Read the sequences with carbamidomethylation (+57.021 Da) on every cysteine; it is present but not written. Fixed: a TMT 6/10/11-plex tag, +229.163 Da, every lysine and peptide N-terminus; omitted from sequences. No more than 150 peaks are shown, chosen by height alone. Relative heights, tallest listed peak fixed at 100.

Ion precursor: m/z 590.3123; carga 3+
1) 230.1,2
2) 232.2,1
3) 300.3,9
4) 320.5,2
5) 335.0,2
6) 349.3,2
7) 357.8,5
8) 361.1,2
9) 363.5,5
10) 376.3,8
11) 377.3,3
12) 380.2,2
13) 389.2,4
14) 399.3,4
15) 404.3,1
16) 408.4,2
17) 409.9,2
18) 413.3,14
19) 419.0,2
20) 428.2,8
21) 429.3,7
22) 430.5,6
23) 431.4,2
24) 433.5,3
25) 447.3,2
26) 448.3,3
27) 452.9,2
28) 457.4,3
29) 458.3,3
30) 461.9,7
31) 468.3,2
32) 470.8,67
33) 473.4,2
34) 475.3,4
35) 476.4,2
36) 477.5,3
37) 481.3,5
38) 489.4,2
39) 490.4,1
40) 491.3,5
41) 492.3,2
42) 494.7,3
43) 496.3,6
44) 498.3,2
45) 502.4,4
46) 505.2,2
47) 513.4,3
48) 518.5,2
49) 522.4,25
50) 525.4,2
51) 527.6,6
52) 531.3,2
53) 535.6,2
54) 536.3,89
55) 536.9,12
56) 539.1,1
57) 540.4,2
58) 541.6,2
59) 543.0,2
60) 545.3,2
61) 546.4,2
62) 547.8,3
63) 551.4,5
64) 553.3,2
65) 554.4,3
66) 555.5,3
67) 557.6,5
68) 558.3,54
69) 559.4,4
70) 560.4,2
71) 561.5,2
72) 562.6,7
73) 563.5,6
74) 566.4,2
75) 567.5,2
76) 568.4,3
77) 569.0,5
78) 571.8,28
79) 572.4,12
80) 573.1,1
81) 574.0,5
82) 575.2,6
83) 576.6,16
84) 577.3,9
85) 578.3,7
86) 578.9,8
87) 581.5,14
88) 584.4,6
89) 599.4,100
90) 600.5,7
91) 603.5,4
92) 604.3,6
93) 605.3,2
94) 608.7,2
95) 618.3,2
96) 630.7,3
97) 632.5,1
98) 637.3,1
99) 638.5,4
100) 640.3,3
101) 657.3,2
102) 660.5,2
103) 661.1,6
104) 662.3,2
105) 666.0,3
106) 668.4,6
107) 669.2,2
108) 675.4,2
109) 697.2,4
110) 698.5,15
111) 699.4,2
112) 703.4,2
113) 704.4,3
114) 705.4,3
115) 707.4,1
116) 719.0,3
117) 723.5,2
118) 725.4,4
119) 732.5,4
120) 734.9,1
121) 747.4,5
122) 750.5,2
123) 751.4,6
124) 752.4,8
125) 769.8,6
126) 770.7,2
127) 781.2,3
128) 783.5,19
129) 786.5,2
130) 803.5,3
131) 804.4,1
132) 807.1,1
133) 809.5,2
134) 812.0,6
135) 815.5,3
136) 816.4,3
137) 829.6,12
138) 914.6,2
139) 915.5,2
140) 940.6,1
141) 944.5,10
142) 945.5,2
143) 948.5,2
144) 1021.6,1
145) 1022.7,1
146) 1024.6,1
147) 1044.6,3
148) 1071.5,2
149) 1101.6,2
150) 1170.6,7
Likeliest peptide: EHGSGQDMVPILTR (confidence 99%)
PTMs: only the fixed ones
Monoisotopic mass: 1767.9141 Da
Precursor error: +0.6 ppm
Share of listed intensity explained: 40%
Backbone bonds with an ion: 8 of 13
From protein: DDB1- and CUL4-associated factor 1 (DCAF1, Q9Y4B6)
Location: 24-37
Taxon: Homo sapiens
Order taken from the database: E1-H2, G3-S4, G5-Q6, L12-R14
Peak labels: y(3) = 389.2 | y(4) = 502.4 | y(5) = 599.4 | y(5)^2 = 300.3 | y(6) = 698.5 | y(7) = 829.6 | y(8) = 944.5 | b(2) = 496.3 | b(4) = 640.3 | b(6)^2 = 413.3 | b(7)^2 = 470.8 | b(8)^2 = 536.3 | b(9) = 1170.6 | y(5)-H2O = 581.5 | a(2) = 468.3 | a(3) = 525.4 | y(5)+i = 600.5 | y(6)+i = 699.4 | y(8)+i = 945.5

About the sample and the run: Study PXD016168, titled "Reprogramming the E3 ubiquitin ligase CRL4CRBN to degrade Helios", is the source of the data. The biological source of the sample is Homo sapiens. Experimental condition: run type: fraction series; strain: Jurkat; material: cells; health: T-cell acute lymphoblastic leukemia cell line; time: 4 hours; tmt channels: vehicle (DMSO) x3, ALV1 1 µM, ALV2 1 µM; fraction: 11. The protein sample was treated with trypsin for digestion. Acquisition: CID on Orbitrap Fusion Lumos. Fragments were measured at unit resolution, so match them within 0.5 m/z.